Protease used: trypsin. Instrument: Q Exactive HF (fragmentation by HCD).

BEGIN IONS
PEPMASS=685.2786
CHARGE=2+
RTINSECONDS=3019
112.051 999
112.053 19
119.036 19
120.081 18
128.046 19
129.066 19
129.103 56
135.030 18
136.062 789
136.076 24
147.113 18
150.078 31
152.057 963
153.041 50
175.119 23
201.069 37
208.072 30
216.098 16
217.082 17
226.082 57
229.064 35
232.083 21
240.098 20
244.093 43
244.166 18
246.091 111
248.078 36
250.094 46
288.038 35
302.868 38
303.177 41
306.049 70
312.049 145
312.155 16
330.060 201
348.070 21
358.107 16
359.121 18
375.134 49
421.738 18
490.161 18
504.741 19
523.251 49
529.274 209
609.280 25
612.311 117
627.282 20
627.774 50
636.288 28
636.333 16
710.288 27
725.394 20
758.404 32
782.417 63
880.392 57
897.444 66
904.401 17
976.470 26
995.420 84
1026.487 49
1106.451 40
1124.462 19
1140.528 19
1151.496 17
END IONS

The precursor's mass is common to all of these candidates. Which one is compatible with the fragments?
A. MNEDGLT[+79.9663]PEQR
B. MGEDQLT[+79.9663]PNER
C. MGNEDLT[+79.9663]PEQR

A - MNEDGLT[+79.9663]PEQR.

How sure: very high
Labelled peaks:
mz,ion
529.27,y_4
612.31,y_5-98
246.09,b_2
995.42,y_8
897.44,y_8-98
782.42,y_7-98
880.39,y_7
375.13,b_3
1026.49,y_9-98
303.18,y_2
1106.45,y_9-18
229.06,b_2-17
636.29,parent-98^2
710.29,y_5
175.12,y_1
725.39,y_6-98
1124.46,y_9
1140.53,y_10-98
359.12,int(NED)
490.16,b_4
358.11,b_3-17